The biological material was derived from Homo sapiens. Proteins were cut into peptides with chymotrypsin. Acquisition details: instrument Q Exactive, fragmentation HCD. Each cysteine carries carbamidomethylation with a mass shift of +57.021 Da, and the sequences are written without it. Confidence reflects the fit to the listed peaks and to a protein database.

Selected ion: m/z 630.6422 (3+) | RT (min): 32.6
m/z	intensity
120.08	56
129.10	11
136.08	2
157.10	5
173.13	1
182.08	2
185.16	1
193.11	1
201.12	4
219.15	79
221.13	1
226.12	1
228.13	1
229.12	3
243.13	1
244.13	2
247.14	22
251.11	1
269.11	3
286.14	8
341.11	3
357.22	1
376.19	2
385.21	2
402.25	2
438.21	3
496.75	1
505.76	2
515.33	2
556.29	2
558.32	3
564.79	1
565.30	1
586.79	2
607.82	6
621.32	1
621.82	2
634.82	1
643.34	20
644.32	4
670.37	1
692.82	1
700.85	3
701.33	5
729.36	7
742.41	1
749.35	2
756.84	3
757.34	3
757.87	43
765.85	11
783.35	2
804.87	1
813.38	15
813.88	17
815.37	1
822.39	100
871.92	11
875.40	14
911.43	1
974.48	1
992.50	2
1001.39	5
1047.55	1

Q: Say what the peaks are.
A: 402.25 y3 +NRL | 515.33 y4 +I | 607.82 y10^2 | 643.34 y11^2 +A | 700.85 y12^2 +D | 729.36 y13^2 +G | 757.87 y14^2 +G | 822.39 y15^2 +E | 871.92 y16^2 +V | 247.14 b2 +FV | 376.19 b3 +E | 634.82 y11-17^2 | 749.35 y14-17^2 | 813.38 y15-18^2 | 813.88 y15-17^2 | 219.15 a2 | 201.12 internal VE-28 | 228.13 internal IN | 229.12 internal VE | 286.14 internal VEG | 120.08 immonium F

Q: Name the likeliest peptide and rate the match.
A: FVEGGDAGNREDQINRL (99%)

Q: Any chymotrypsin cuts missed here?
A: The enzyme failed to cut after F1, giving a count of 1.

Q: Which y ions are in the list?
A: y3, y4, y10, y11, y12, y13, y14, y15 and y16.

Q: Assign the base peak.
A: m/z 822.39 is assigned as y15^2, that is, the last 15 residues (EGGDAGNREDQINRL), charge 2+.

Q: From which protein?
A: Large ribosomal subunit protein uL30 (RPL7, P18124), residues 227 to 243.